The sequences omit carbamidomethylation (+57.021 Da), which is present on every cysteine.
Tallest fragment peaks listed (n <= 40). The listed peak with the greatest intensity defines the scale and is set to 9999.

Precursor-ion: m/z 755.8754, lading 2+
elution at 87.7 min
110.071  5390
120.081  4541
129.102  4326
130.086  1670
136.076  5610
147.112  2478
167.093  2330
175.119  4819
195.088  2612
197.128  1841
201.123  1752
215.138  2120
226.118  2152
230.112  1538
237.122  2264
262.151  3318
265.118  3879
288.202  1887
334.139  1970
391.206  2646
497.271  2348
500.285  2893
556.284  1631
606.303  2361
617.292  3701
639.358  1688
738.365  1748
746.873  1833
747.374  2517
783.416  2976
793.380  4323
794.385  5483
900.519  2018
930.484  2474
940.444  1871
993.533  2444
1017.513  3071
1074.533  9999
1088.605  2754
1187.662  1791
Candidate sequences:
1. EIGHGSFGAVYFAR (firm)
Modified residues: none
Chemical formula: C70H99N19O19
Calculated mass: 1509.7365 Da
Precursor mass error: -0.1 ppm
Share of listed intensity explained: 46%
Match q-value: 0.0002
Order not shown by the fragments: E1-G3, G8-V10, Y11-A13
Ions assigned: imm. H 110.071, imm. F 120.081, imm. Y 136.076, internal GH-CO 167.093, y1 175.119, internal GH 195.088, a2 215.138, y4 556.284, y11^2 606.303, precursor-H2O^2 746.873, precursor-H2O^2+i 747.374, y7 783.416, y8 930.484, y9 1017.513, y10 1074.533

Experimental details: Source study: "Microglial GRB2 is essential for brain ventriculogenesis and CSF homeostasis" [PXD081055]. Sample source (organism): Mus musculus. Sample details: material: whole brain; genotype: wild type (Grb2 fl/fl control). The protein sample was treated with trypsin for digestion. Data were collected with HCD fragmentation on Q Exactive Plus.